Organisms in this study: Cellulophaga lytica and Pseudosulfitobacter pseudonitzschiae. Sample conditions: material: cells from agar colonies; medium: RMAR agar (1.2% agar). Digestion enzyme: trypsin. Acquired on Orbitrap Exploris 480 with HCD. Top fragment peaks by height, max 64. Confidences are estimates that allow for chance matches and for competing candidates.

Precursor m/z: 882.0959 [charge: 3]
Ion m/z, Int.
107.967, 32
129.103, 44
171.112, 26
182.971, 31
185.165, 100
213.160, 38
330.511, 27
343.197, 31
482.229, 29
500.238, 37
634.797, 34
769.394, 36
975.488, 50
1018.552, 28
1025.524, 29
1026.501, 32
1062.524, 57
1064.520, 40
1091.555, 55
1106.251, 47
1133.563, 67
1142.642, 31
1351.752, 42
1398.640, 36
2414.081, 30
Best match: AEGLEPAAWVNEMIASGSTSFYSVK
Confidence in the match: toss-up
Precursor neutral mass: 2643.266 Da
Peak annotations: y1-H2O (129.103), b5-H2O (482.229), b5 (500.238), y9 (975.488), y10 (1062.524), y20-NH3²⁺ (1064.520), y11 (1133.563), b13 (1398.640)